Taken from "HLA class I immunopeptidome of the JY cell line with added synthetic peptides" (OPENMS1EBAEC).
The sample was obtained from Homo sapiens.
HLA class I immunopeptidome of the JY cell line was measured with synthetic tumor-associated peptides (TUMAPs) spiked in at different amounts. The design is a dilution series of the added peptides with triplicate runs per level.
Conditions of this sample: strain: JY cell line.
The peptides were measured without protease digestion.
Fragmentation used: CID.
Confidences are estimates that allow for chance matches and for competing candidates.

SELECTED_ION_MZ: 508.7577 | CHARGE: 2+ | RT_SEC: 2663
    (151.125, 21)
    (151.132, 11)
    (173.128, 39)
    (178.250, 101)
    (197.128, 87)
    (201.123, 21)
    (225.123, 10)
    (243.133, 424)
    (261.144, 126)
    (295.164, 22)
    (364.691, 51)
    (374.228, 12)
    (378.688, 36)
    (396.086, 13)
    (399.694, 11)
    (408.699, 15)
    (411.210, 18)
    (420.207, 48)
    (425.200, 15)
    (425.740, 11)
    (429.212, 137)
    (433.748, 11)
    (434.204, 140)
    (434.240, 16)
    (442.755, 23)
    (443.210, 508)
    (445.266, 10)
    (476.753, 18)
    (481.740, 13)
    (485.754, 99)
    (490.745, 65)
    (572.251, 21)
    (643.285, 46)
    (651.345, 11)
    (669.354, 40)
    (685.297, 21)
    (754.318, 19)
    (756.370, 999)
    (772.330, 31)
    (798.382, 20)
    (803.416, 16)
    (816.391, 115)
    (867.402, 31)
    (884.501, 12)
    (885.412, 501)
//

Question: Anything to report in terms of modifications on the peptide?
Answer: Yes; oxidation on M3.

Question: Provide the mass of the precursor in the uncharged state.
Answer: Neutral mass = 2 × (m/z − 1.00728) = 1015.501 Da.

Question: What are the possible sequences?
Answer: SLM[Oxidation]SHAIEL [secure]

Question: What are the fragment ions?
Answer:
* 173.128 = a2
* 201.123 = b2
* 243.133 = y2-H2O
* 261.144 = y2
* 374.228 = y3
* 378.688 = b7++
* 399.694 = y7-H2O++
* 408.699 = y7++
* 434.204 = b8-H2O++
* 443.210 = b8++
* 445.266 = y4
* 572.251 = b5
* 643.285 = b6
* 651.345 = y6-H2O
* 669.354 = y6
* 756.370 = b7
* 798.382 = y7-H2O
* 816.391 = y7
* 867.402 = b8-H2O
* 885.412 = b8

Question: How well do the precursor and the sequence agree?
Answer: The computed m/z is 508.7577; the error is therefore 0.0 ppm.